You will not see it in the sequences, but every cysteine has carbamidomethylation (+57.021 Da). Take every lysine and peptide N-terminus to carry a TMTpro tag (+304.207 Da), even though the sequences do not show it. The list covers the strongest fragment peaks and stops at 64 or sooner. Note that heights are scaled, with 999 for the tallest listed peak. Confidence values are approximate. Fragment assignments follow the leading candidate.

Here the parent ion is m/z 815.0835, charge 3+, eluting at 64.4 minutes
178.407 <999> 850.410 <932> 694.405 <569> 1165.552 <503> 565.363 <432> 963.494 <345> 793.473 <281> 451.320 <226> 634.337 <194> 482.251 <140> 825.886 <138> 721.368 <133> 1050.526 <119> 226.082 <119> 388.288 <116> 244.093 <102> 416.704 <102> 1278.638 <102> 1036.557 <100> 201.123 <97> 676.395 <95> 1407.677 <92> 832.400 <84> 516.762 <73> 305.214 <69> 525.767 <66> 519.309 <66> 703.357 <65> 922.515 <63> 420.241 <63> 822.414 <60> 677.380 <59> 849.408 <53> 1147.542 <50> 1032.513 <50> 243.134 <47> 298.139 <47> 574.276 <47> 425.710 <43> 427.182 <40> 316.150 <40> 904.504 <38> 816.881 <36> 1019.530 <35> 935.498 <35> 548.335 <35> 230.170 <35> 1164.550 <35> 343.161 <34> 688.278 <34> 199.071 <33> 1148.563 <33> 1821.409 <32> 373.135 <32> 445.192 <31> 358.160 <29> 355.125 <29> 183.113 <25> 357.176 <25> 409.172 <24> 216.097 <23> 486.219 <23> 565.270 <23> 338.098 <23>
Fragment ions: y1 +K = 451.320; y2 +N = 565.363; y3 +E = 694.405; y4 +V = 793.473; y5 +E = 922.515; y6 +N = 1036.557; b1 +D = 420.241; b2 +V = 519.309; b3 +D = 634.337; b4 +S = 721.368; b5 +E = 850.410; b6 +I = 963.494; b7 +S = 1050.526; b8 +D = 1165.552; b9 +L = 1278.638; b10 +E = 1407.677; y2-NH3 = 548.335; y3-H2O = 676.395; y3-NH3 = 677.380; y5-H2O = 904.504; y6-NH3 = 1019.530; b4-H2O = 703.357; b5-H2O = 832.400; b7-H2O = 1032.513; b8-H2O = 1147.542; a5 = 822.414; a6 = 935.498; internal-IS-H2O = 183.113; internal-IS = 201.123; internal-EN-CO = 216.097; internal-EN-H2O = 226.082; internal-EI = 243.134; internal-EN = 244.093; internal-ISD-H2O = 298.139; internal-ISD = 316.150; internal-NEV = 343.161; internal-ENE-H2O = 355.125; internal-LEN = 357.176; internal-DLE = 358.160; internal-ENE = 373.135; internal-DSEI = 445.192; internal-LENE = 486.219; tag ion = 305.214
Ranking:
1) DVDSEISDLENEVENK (very high)
Modified residues: only the fixed ones
Monoisotopic mass: 2442.2259 Da
Share of listed intensity explained: 73%
Bond coverage: 15 of 15
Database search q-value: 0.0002
Taxon: Homo sapiens

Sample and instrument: The sample was taken from Homo sapiens. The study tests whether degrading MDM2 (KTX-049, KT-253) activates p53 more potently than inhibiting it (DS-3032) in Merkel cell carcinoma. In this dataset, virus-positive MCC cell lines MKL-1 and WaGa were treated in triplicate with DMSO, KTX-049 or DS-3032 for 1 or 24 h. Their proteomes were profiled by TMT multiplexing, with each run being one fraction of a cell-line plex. Peptides were produced with trypsin as the protease. Data were collected with HCD fragmentation on Orbitrap Fusion Lumos.